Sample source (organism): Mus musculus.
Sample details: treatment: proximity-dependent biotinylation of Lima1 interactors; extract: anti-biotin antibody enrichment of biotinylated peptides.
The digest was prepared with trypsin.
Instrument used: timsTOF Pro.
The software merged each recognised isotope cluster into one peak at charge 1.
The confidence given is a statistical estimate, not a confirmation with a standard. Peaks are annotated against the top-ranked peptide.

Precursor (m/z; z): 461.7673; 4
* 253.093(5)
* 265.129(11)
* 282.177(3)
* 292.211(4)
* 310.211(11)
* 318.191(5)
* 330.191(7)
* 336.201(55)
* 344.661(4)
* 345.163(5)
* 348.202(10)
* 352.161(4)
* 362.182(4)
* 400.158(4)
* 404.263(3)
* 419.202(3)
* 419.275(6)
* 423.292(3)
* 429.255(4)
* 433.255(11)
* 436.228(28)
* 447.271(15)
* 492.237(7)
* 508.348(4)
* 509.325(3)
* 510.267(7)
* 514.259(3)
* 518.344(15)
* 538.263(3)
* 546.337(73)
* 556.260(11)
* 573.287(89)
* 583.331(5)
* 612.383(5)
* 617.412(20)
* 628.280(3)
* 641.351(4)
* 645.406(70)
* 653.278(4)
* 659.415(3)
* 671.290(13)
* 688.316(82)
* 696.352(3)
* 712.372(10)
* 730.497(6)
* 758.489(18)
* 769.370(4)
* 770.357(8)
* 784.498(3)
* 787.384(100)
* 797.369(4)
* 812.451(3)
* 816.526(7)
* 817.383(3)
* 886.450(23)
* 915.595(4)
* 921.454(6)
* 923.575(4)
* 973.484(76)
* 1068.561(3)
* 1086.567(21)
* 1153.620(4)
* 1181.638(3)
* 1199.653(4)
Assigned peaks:
y_5+	645.406
y_6+ +L	758.489
b_6+	688.316
b_6++	344.661
b_10+	1086.567
b_11+ +L	1199.653
b_6-NH3+	671.290
b_10-H2O+	1068.561
b_11-H2O+	1181.638
Suggested sequence: MRPDTSSVLVLLLMLR - 50%; or MRPDTSVSLVLLLMLR - 5%; or something else - 45%